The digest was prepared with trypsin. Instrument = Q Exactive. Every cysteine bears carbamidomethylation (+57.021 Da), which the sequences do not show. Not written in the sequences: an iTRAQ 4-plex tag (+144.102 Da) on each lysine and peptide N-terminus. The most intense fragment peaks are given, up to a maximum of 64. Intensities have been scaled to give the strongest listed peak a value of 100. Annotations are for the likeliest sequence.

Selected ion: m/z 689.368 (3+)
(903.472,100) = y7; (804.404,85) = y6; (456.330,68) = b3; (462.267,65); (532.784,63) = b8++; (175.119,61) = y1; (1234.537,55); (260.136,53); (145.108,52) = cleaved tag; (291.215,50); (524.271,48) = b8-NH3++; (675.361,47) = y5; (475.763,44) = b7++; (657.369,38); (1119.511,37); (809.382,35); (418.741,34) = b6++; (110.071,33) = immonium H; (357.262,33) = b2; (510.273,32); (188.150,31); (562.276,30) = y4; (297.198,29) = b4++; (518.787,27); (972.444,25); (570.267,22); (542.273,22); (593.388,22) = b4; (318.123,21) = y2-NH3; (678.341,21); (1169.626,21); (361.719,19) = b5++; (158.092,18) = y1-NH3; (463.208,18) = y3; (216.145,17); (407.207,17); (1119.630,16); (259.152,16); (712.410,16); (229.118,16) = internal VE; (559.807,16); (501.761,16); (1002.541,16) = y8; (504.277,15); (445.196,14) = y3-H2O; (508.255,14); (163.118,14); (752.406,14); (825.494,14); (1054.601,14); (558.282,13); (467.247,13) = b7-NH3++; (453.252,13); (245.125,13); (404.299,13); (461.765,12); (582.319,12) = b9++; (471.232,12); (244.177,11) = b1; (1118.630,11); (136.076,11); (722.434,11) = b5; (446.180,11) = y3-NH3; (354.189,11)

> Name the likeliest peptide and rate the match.
VLVHENNNVVEIVQCR
P(correct): 99%

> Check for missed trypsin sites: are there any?
It has none.